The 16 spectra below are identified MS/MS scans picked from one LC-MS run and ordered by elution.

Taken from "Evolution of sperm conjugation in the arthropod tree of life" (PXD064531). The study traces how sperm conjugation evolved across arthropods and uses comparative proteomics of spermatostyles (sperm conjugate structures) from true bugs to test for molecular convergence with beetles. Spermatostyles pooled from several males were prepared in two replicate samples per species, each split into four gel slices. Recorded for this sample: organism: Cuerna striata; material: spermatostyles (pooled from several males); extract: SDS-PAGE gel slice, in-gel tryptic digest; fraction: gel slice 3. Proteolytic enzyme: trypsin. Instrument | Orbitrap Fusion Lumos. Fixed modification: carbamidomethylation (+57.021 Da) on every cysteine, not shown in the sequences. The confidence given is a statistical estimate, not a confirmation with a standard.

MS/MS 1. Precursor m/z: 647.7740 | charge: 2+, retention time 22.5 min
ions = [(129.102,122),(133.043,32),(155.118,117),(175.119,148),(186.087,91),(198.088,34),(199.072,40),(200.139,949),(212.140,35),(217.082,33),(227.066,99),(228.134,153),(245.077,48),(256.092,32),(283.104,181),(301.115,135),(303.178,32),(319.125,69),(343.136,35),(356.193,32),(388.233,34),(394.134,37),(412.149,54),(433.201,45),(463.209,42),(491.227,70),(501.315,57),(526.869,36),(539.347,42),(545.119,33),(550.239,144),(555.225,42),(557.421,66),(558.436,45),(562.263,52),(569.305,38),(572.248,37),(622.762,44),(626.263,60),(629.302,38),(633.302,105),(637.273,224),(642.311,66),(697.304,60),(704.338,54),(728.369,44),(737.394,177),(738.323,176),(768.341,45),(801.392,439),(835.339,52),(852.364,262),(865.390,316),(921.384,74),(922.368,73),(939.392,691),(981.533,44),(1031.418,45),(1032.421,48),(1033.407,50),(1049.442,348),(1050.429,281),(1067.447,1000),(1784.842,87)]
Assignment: EDGQPAAANM[Oxidation]M[Oxidation]K
Probability correct: 90%
Calculated mass: 1293.5329 Da
Ions assigned:
555.225  y4+
626.263  y5+
697.304  y6+
768.341  y7+
865.390  y8+
433.201  y8++
245.077  b2+
129.102  y1-H2O+
491.227  y4-CH4SO+
562.263  y5-CH4SO+
633.302  y6-CH4SO+
704.338  y7-CH4SO+
801.392  y8-CH4SO+
227.066  b2-H2O+
412.149  b4-H2O+
217.082  a2+

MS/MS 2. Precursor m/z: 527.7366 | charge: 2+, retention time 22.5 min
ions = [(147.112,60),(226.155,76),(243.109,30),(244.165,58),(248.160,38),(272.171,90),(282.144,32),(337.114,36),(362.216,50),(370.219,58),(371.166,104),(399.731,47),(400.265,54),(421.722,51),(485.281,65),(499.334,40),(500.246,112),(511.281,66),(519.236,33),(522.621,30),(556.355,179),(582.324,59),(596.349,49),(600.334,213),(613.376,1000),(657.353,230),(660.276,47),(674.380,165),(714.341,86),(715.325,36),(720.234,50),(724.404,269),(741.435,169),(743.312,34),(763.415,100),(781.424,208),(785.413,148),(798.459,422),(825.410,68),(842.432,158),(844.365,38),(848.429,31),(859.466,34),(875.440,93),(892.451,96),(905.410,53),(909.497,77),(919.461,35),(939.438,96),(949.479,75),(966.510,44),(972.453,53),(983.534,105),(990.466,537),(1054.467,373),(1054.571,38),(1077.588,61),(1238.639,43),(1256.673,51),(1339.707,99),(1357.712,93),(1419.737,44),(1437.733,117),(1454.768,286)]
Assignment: DRLDCM[Oxidation]TK
Probability correct: 90%
Calculated mass: 1053.4583 Da
Ions assigned:
147.112  y1+
248.160  y2+
939.438  y7+
500.246  b4+
660.276  b5+
875.440  y7-CH4SO+
743.312  b6-CH4SO+
844.365  b7-CH4SO+
1054.467  parent+

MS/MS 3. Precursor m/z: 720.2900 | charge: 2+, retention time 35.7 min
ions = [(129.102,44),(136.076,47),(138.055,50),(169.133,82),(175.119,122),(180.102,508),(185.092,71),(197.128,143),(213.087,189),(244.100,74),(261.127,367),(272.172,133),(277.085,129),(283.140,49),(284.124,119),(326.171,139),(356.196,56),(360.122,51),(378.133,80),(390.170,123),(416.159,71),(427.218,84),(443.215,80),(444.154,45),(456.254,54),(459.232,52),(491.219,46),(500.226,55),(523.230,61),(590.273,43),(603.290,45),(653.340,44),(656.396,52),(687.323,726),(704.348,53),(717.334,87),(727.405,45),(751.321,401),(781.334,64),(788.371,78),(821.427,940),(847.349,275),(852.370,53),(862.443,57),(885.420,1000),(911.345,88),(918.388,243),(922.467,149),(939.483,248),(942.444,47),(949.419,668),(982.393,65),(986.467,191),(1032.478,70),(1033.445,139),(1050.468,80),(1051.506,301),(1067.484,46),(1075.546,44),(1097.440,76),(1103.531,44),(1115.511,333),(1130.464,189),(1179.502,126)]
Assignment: GTSPDACPMGGSM[Oxidation]R
Probability correct: 85%
Calculated mass: 1438.5639 Da
Ions assigned:
175.119  y1+
523.230  y5+
751.321  y7+
982.393  y9+
459.232  y5-CH4SO+
590.273  y6-CH4SO+
687.323  y7-CH4SO+
918.388  y9-CH4SO+

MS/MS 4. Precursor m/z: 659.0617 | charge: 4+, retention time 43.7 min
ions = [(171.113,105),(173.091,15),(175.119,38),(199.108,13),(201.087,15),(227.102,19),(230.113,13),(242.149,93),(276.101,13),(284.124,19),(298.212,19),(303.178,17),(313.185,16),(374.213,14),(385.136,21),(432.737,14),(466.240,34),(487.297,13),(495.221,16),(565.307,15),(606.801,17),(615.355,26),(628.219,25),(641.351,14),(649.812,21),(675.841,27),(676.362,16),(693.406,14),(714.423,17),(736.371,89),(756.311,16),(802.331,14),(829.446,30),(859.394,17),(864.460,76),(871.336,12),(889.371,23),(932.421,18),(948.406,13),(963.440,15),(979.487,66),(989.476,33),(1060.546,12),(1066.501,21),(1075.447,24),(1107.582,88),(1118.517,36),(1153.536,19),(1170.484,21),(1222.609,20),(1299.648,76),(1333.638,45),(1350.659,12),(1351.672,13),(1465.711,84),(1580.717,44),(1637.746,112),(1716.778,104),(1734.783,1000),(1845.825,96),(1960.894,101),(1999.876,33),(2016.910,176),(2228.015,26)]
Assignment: AVAVAGM[Oxidation]GPEPGDDQDKDKGNVYQR
Probability correct: 99%
Calculated mass: 2632.2187 Da
Ions assigned:
175.119  y1+
303.178  y2+
466.240  y3+
565.307  y4+
736.371  y6+
864.460  y7+
432.737  y7++
979.487  y8+
1107.582  y9+
1222.609  y10+
1350.659  y11+
675.841  y11++
1465.711  y12+
1580.717  y13+
1637.746  y14+
1734.783  y15+
932.421  y16++
1960.894  y17+
171.113  b2+
242.149  b3+
1333.638  y11-NH3+
1716.778  y15-H2O+
859.394  y15-NH3++
1845.825  y16-H2O+
1999.876  y18-H2O+
199.108  internal PE-CO
227.102  internal PE
276.101  internal AGM[Oxidation]
284.124  internal GPE
385.136  internal PGDD
628.219  internal PGDDQD
1351.672  y11+ iso1

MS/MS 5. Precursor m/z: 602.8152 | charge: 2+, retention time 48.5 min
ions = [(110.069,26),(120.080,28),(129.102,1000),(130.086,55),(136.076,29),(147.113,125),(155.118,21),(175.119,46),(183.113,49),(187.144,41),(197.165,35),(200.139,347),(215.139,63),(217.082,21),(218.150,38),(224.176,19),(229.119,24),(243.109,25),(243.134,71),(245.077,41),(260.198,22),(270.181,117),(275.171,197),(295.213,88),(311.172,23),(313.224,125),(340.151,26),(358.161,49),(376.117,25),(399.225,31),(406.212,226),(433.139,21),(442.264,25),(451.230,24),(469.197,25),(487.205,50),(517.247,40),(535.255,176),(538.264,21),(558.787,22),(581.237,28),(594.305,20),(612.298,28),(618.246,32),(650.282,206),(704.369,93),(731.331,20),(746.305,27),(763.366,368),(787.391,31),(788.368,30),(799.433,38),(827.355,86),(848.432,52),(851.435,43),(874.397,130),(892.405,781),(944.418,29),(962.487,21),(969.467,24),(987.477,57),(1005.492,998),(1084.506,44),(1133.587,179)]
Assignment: AKIELDEMGAK
Probability correct: 99%
Calculated mass: 1203.6169 Da
Ions assigned:
147.113  y1+
218.150  y2+
275.171  y3+
406.212  y4+
535.255  y5+
650.282  y6+
763.366  y7+
892.405  y8+
1005.492  y9+
1133.587  y10+
200.139  b2+
313.224  b3+
442.264  b4+
987.477  b9+
129.102  y1-H2O+
130.086  y1-NH3+
517.247  y5-H2O+
874.397  y8-H2O+
558.787  y10-NH3++
183.113  b2-NH3+
295.213  b3-H2O+
969.467  b9-H2O+
594.305  parent-NH3++
215.139  internal IE-CO
217.082  internal DE-CO
229.119  internal LD
243.134  internal IE
245.077  internal DE
340.151  internal ELD-H2O
358.161  internal ELD
376.117  internal DEM
433.139  internal DEMG
487.205  internal ELDE

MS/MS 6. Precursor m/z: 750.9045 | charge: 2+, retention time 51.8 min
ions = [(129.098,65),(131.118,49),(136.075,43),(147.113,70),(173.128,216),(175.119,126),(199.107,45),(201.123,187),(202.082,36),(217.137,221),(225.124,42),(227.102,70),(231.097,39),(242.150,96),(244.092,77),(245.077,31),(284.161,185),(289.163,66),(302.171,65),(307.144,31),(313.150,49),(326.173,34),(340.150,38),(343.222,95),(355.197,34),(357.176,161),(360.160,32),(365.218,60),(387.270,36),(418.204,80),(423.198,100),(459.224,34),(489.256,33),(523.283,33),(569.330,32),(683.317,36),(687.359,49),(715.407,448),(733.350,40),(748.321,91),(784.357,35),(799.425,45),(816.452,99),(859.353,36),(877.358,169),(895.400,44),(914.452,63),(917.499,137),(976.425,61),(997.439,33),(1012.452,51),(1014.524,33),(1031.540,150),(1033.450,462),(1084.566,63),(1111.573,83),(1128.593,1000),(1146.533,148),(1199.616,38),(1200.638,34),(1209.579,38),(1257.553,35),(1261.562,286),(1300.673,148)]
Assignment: TVTAPNTTPTLQTR
Probability correct: 99%
Calculated mass: 1499.7944 Da
Ions assigned:
175.119  y1+
715.407  y6+
816.452  y7+
917.499  y8+
1031.540  y9+
1128.593  y10+
1199.616  y11+
1300.673  y12+
201.123  b2+
302.171  b3+
799.425  y7-NH3+
1014.524  y9-NH3+
1111.573  y10-NH3+
284.161  b3-H2O+
355.197  b4-H2O+
173.128  a2+
199.107  internal TP
313.150  internal PNT
Further peaks fit a co-eluting peptide: LQDIGVENTDENR (2+, m/z 751.86): b2+ 242.150, y2+ 289.163, b3+ 357.176, y3+ 418.204, y6+ 748.321, y7+ 877.358, y8+ 976.425, y9+ 1033.450, y10+ 1146.533, y11+ 1261.562

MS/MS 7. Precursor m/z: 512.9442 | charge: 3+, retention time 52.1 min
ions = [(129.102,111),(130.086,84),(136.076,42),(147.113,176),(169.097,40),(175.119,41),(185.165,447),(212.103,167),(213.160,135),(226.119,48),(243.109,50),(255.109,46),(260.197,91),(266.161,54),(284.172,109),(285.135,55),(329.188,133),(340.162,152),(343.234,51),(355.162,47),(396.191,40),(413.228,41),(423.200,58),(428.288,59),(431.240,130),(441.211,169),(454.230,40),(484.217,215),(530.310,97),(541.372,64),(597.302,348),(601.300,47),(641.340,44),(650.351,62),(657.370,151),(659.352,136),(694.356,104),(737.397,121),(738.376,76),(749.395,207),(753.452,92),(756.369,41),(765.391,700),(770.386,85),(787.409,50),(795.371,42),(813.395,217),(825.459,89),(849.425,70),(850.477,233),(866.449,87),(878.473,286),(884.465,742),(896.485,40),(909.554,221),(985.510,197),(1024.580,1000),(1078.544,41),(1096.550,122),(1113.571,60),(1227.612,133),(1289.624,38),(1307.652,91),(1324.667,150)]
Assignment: IVPNQTPQEVFHK
Probability correct: 99%
Calculated mass: 1535.8096 Da
Ions assigned:
147.113  y1+
284.172  y2+
431.240  y3+
530.310  y4+
659.352  y5+
787.409  y6+
884.465  y7+
985.510  y8+
1113.571  y9+
1227.612  y10+
1324.667  y11+
213.160  b2+
878.473  b8+
129.102  y1-H2O+
130.086  y1-NH3+
266.161  y2-H2O+
413.228  y3-H2O+
641.340  y5-H2O+
770.386  y6-NH3+
866.449  y7-H2O+
1096.550  y9-NH3+
185.165  a2+
850.477  a8+
340.162  internal PNQ
355.162  internal PQE
441.211  internal PNQT
454.230  internal PQEV
601.300  internal PQEVF
Further peaks fit a co-eluting peptide: DRPDLPALK (2+, m/z 512.79): y2+ 260.197, y4+ 428.288, b4+ 484.217, y5+ 541.372, b5+ 597.302, b6+ 694.356, y7+ 753.452, b7+ 765.391, y8+ 909.554

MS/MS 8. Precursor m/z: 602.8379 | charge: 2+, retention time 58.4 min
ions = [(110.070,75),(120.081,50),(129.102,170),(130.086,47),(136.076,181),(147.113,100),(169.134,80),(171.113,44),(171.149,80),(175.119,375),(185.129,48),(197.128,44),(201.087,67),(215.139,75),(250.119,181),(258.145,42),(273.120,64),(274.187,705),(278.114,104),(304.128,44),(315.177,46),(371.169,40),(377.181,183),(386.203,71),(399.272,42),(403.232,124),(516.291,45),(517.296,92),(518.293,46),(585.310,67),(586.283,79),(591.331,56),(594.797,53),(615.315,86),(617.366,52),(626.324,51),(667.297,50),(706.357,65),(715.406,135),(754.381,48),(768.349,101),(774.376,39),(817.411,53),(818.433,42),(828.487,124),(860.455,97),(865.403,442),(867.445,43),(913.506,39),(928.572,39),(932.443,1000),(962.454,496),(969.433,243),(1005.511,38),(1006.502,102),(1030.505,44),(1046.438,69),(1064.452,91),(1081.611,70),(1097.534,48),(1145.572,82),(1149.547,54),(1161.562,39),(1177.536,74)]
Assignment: NYVIIGGGAAAAK
Probability correct: 90%
Calculated mass: 1203.6612 Da
Ions assigned:
147.113  y1+
715.406  y9+
828.487  y10+
278.114  b2+
377.181  b3+
129.102  y1-H2O+
130.086  y1-NH3+
250.119  a2+
136.076  imm Y

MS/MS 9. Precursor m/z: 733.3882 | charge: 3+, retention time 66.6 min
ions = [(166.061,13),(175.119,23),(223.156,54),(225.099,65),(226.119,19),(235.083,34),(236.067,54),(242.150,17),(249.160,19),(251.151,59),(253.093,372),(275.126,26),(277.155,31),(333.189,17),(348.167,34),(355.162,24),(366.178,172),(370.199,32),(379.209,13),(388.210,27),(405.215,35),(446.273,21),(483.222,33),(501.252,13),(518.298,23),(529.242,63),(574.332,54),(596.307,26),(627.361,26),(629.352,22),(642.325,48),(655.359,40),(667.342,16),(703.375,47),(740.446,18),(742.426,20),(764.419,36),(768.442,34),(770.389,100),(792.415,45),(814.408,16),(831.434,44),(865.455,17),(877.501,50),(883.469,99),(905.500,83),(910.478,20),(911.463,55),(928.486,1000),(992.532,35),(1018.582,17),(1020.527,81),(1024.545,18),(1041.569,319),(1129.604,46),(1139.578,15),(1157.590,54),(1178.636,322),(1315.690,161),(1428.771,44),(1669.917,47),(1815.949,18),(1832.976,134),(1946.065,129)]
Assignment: DHLYLQLHHLPQEQLASR
Probability correct: 99%
Calculated mass: 2197.1392 Da
Ions assigned:
175.119  y1+
333.189  y3+
446.273  y4+
574.332  y5+
703.375  y6+
831.434  y7+
928.486  y8+
1041.569  y9+
1178.636  y10+
1315.690  y11+
1428.771  y12+
1669.917  y14+
1832.976  y15+
1946.065  y16+
253.093  b2+
366.178  b3+
529.242  b4+
642.325  b5+
770.389  b6+
883.469  b7+
1020.527  b8+
1157.590  b9+
814.408  y7-NH3+
910.478  y8-H2O+
911.463  y8-NH3+
1024.545  y9-NH3+
1815.949  y15-NH3+
235.083  b2-H2O+
348.167  b3-H2O+
865.455  b7-H2O+
1139.578  b9-H2O+
225.099  a2+
992.532  a8+
223.156  internal HL-CO
226.119  internal PQ
242.150  internal LQ
249.160  internal LY-CO
251.151  internal HL
275.126  internal HH
277.155  internal LY
355.162  internal PQE
379.209  internal QLH
388.210  internal LHH
405.215  internal YLQ
483.222  internal PQEQ
518.298  internal LYLQ
596.307  internal PQEQL
667.342  internal PQEQLA

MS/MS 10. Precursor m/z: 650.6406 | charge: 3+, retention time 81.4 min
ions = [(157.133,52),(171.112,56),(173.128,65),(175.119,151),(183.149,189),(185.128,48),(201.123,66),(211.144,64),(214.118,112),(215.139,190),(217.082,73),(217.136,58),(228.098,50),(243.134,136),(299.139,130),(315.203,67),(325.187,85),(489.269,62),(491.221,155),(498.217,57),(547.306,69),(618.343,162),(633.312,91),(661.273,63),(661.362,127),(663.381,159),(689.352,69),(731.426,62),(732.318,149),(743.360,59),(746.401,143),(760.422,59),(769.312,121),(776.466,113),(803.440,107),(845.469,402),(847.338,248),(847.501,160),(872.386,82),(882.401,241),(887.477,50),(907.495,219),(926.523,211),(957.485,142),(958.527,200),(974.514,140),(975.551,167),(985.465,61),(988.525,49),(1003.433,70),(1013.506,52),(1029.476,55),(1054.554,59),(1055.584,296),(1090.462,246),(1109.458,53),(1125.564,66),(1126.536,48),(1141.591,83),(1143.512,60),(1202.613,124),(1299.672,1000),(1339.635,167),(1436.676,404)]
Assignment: LAEFAQTVSGVDAYCYR
Probability correct: 90%
Calculated mass: 1948.8989 Da
Ions assigned:
175.119  y1+
498.217  y3+
661.273  y4+
732.318  y5+
847.338  y6+
1003.433  y8+
1090.462  y9+
185.128  b2+
743.360  b7-H2O+
157.133  a2+
Further peaks fit a co-eluting peptide: AAAIQALGFGGVVK (2+, m/z 651.38): b3+ 214.118, y7+ 663.381, y8+ 776.466, y9+ 847.501

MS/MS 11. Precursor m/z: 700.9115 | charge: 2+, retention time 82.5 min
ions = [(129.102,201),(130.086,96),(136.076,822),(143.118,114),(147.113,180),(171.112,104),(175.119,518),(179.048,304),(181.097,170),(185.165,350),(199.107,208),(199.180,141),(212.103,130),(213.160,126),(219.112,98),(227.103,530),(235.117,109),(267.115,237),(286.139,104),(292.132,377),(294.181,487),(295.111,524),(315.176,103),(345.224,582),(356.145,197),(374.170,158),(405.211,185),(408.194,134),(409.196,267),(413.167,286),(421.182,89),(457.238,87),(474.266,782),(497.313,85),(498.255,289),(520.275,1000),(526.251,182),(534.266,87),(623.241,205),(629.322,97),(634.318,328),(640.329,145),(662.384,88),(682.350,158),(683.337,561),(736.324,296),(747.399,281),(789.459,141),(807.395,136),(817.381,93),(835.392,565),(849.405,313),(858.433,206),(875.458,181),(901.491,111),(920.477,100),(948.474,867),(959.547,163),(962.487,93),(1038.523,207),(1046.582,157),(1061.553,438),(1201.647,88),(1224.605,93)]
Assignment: ILQSPTVFGPLTK
Probability correct: 90%
Calculated mass: 1399.8075 Da
Ions assigned:
147.113  y1+
662.384  y6+
959.547  y9+
1046.582  y10+
129.102  y1-H2O+
130.086  y1-NH3+
497.313  y5-H2O+
199.180  a2+
Further peaks fit a co-eluting peptide: VLDSPHGEIIYQLNPEFK (3+, m/z 700.37): b2+ 213.160, y2+ 294.181, y4+ 520.275, y5+ 634.318, y6+ 747.399, b8+ 835.392, y7+ 875.458, b9+ 948.474, y8+ 1038.523

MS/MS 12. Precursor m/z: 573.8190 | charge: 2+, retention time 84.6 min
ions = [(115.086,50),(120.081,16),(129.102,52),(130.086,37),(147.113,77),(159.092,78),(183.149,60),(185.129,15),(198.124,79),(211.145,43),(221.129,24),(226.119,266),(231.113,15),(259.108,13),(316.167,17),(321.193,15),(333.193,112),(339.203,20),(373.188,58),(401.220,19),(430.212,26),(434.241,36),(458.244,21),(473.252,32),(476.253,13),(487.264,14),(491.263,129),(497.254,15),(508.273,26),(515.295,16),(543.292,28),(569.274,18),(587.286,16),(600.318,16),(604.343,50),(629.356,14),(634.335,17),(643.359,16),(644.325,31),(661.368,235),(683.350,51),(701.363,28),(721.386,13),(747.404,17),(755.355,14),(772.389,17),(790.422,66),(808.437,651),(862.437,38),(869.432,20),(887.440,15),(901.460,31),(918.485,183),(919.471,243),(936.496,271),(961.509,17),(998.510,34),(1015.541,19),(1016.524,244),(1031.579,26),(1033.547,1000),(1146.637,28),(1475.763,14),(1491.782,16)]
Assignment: IPQFGLGTWK
Probability correct: 99%
Calculated mass: 1145.6233 Da
Ions assigned:
147.113  y1+
333.193  y2+
434.241  y3+
491.263  y4+
604.343  y5+
661.368  y6+
808.437  y7+
936.496  y8+
1033.547  y9+
211.145  b2+
339.203  b3+
543.292  b5+
129.102  y1-H2O+
130.086  y1-NH3+
316.167  y2-NH3+
473.252  y4-H2O+
643.359  y6-H2O+
790.422  y7-H2O+
918.485  y8-H2O+
919.471  y8-NH3+
1015.541  y9-H2O+
1016.524  y9-NH3+
508.273  y9-H2O++
321.193  b3-H2O+
183.149  a2+
515.295  a5+
1146.637  parent+
198.124  internal PQ-CO
226.119  internal PQ
373.188  internal PQF
430.212  internal PQFG
458.244  internal LGTW
600.318  internal PQFGLG
120.081  imm F
159.092  imm W

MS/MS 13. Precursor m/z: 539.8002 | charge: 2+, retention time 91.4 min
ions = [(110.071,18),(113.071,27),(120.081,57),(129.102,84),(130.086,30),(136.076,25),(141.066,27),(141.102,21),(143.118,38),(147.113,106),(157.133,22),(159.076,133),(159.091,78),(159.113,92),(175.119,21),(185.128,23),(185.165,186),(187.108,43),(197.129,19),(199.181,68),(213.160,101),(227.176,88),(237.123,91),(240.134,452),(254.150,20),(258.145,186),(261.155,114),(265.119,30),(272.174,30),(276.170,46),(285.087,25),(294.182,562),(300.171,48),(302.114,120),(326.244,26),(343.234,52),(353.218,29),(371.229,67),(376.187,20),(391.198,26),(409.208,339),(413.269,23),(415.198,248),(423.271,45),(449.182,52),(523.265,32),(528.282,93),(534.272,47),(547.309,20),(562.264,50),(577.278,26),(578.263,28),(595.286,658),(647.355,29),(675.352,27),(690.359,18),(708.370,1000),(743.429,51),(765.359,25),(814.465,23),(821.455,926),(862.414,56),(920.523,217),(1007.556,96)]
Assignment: ASVILWDFK
Probability correct: 99%
Calculated mass: 1077.5859 Da
Ions assigned:
147.113  y1+
294.182  y2+
409.208  y3+
595.286  y4+
708.370  y5+
821.455  y6+
920.523  y7+
1007.556  y8+
159.076  b2+
258.145  b3+
371.229  b4+
129.102  y1-H2O+
130.086  y1-NH3+
276.170  y2-H2O+
391.198  y3-H2O+
577.278  y4-H2O+
578.263  y4-NH3+
690.359  y5-H2O+
141.066  b2-H2O+
240.134  b3-H2O+
353.218  b4-H2O+
343.234  a4+
159.113  internal SV-CO
185.165  internal VI-CO
187.108  internal SV
199.181  internal IL-CO
213.160  internal VI
227.176  internal IL
272.174  internal LW-CO
300.171  internal LW
302.114  internal WD
326.244  internal VIL
415.198  internal LWD
449.182  internal WDF
528.282  internal ILWD
562.264  internal LWDF
120.081  imm F
159.091  imm W

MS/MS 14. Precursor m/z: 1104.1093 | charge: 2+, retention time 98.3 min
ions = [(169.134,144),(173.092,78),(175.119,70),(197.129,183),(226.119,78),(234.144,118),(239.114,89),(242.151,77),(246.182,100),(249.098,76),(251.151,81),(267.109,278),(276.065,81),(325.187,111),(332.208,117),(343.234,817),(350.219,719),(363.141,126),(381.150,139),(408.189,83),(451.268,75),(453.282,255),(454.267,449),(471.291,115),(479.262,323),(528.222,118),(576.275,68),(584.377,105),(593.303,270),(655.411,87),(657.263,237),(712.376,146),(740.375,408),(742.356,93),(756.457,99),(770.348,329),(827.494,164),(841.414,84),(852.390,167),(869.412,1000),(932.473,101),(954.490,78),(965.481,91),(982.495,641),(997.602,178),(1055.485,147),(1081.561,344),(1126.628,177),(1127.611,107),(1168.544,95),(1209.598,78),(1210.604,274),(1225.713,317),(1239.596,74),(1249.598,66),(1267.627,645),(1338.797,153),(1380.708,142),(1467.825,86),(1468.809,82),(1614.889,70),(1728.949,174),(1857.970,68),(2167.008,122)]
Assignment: VLHENFEIVEGIATAIQPVK
Probability correct: 99%
Calculated mass: 2206.1998 Da
Ions assigned:
246.182  y2+
343.234  y3+
471.291  y4+
584.377  y5+
655.411  y6+
756.457  y7+
827.494  y8+
997.602  y10+
1126.628  y11+
1225.713  y12+
1338.797  y13+
1467.825  y14+
1614.889  y15+
1728.949  y16+
1857.970  y17+
350.219  b3+
479.262  b4+
593.303  b5+
740.375  b6+
869.412  b7+
982.495  b8+
1081.561  b9+
1210.604  b10+
1267.627  b11+
1380.708  b12+
453.282  y4-H2O+
454.267  y4-NH3+
332.208  b3-H2O+
576.275  b5-NH3+
852.390  b7-NH3+
965.481  b8-NH3+
451.268  a4+
712.376  a6+
841.414  a7+
169.134  internal PV-CO
173.092  internal AT
197.129  internal PV
226.119  internal QP
239.114  internal HE-CO
242.151  internal IQ
249.098  internal HE-H2O
251.151  internal LH
267.109  internal HE
325.187  internal QPV
363.141  internal HEN-H2O
381.150  internal HEN
528.222  internal HENF

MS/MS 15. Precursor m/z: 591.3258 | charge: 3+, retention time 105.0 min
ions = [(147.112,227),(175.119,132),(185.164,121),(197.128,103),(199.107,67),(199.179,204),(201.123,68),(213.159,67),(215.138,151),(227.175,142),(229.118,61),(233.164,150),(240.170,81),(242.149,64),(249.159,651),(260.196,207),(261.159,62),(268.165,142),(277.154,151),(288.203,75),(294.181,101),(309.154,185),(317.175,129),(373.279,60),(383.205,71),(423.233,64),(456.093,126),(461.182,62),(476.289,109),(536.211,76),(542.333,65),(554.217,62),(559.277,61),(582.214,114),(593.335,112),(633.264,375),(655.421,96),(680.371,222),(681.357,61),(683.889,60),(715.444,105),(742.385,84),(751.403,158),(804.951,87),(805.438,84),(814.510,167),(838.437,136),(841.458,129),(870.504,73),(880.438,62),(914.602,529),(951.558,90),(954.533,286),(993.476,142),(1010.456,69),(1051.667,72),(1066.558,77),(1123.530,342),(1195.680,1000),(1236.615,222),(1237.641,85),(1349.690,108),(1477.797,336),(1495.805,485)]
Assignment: YLEEGEHPFLALLLK
Probability correct: 99%
Calculated mass: 1770.9556 Da
Ions assigned:
147.112  y1+
260.196  y2+
373.279  y3+
914.602  y8+
1051.667  y9+
683.889  y12++
1495.805  y13+
804.951  y14++
277.154  b2+
1477.797  y13-H2O+
249.159  a2+
542.333  internal PFLAL

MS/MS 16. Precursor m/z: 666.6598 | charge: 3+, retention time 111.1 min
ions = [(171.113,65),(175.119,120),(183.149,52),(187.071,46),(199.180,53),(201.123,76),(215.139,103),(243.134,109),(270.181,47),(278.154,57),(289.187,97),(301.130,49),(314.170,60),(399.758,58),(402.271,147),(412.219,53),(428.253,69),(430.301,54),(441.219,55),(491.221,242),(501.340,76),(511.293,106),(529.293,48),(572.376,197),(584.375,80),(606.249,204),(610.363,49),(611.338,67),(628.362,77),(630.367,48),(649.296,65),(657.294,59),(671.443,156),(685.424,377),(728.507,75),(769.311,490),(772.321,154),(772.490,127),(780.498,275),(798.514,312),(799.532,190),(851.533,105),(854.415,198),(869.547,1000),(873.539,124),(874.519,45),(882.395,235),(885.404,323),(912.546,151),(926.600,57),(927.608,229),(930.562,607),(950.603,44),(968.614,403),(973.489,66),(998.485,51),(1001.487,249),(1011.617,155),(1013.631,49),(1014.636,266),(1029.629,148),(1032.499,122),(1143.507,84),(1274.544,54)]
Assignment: LEAVTPLMNFLYDSNDR
Probability correct: 99%
Calculated mass: 1996.9564 Da
Ions assigned:
175.119  y1+
491.221  y4+
606.249  y5+
769.311  y6+
882.395  y7+
1143.507  y9+
1274.544  y10+
243.134  b2+
314.170  b3+
611.338  b6+
215.139  a2+
Further peaks fit a co-eluting peptide: KLVTAATIAVVGTTVAVIAAK (3+, m/z 666.42): y3+ 289.187, y4+ 402.271, y5+ 501.340, y6+ 572.376, b6+ 584.375, y7+ 671.443, b7+ 685.424, y8+ 772.490, b9+ 869.547, y9+ 873.539, y10+ 930.562, b10+ 968.614, y11+ 1029.629